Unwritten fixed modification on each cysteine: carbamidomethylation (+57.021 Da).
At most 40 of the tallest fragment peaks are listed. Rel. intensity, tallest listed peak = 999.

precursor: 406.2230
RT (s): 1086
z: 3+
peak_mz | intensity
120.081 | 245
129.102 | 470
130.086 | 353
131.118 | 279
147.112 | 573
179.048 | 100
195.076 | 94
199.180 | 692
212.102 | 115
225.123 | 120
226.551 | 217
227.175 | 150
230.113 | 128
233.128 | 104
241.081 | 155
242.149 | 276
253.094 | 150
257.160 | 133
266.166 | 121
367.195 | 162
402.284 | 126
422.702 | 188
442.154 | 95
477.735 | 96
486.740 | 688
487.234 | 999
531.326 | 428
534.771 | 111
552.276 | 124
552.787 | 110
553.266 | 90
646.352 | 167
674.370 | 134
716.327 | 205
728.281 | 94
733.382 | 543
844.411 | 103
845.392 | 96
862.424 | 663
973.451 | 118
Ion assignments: [(147.112, "y1 +K"), (402.284, "y3 +RV"), (531.326, "y4 +E"), (266.166, "y4(2+)"), (646.352, "y5 +D"), (733.382, "y6 +S"), (367.195, "y6(2+)"), (862.424, "y7 +E"), (227.175, "b2 +IL"), (129.102, "y1-18"), (130.086, "y1-17"), (257.160, "y4-18(2+)"), (844.411, "y7-18"), (845.392, "y7-17"), (973.451, "y8-17"), (486.740, "y8-18(2+)"), (487.234, "y8-17(2+)"), (199.180, "a2"), (242.149, "int(LQ)")]
Peptide: ILQESDERVK
Confidence in the match: 99%
Modifications: none
Molecular formula: C51H89N15O19
Calculated mass: 1215.6459 Da
Explained intensity: 70%
Cleavages seen: 7 of 9
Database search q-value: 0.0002
Taxon: Fervidobacterium changbaicum
Order not fixed by the main ion series: R8-V9

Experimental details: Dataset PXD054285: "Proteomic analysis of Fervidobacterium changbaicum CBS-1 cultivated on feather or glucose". The analysed material came from Fervidobacterium changbaicum. Sample details: strain: CBS-1; genome: CP026721. Enzyme: trypsin. The instrument was Orbitrap Exploris 480.